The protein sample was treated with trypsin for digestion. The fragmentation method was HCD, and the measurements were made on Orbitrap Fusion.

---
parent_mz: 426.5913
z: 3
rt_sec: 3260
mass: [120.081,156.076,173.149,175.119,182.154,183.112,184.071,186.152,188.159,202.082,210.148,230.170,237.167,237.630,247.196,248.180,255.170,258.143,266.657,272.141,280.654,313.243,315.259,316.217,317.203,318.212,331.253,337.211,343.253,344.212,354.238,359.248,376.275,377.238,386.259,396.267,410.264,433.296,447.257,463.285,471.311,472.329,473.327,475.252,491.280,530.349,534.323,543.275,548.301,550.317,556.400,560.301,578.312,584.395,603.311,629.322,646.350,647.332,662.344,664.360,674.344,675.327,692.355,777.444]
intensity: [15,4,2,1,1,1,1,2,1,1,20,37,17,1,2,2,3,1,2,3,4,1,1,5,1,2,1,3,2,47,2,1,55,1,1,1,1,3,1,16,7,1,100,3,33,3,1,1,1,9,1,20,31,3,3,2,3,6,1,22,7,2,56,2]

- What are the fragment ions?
  - y1 +K[TMT6plex], 376.275
- y2 +P, 473.327
- y2++, 237.167
- b1 +[TMT6plex]-N, 344.212
- b2 +F, 491.280
- b3 +S, 578.312
- b4 +N, 692.355
- y1-NH3, 359.248
- b3-H2O, 560.301
- b4-H2O, 674.344
- b4-NH3, 675.327
- a1, 316.217
- a2, 463.285
- a3, 550.317
- a4, 664.360
- SN-H2O internal, 184.071
- SN internal, 202.082
- F immonium, 120.081
- cleaved tag, 230.170

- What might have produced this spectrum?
  [TMT6plex]-NFSNLPK[TMT6plex] (0.98)

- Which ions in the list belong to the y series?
  y1 and y2.

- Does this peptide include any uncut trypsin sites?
  Zero.

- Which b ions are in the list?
  b1, b2, b3 and b4.

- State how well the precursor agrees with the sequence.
  Referenced to the computed m/z of 426.5921, the error is -1.9 ppm.